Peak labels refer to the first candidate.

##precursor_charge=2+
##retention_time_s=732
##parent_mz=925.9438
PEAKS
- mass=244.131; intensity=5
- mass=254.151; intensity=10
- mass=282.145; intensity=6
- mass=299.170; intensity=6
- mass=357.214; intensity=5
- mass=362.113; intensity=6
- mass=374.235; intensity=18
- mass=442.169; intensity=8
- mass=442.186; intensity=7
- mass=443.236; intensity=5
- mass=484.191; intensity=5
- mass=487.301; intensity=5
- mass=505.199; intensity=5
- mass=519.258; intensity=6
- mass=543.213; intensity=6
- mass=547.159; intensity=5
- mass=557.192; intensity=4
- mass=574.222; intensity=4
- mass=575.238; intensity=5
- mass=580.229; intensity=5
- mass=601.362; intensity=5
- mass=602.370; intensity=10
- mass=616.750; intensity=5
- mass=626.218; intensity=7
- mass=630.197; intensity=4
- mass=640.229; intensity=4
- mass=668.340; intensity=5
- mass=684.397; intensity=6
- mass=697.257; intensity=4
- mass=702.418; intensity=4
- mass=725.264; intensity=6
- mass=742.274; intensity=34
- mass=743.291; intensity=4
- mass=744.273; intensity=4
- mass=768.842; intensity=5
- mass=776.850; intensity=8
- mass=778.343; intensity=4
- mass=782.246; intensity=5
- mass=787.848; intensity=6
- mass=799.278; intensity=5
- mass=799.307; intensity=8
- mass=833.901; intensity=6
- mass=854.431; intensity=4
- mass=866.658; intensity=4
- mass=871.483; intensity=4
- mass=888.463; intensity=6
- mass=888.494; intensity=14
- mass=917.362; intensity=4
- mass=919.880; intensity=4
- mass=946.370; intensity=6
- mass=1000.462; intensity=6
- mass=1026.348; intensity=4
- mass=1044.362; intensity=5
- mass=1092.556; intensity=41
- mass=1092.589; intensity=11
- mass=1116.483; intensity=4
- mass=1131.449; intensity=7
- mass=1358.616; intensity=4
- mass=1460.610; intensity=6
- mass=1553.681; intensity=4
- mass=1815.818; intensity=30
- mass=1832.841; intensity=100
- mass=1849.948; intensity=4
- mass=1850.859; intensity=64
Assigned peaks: no ion series assigned
Sequence: no confident match
Precursor neutral mass: 1849.873 Da

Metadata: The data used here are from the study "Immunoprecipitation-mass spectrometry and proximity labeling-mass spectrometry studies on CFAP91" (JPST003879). The specimen is from Mus musculus. Recorded for this sample: method: nanoLC-MS/MS, timsTOF Pro. Digested with trypsin.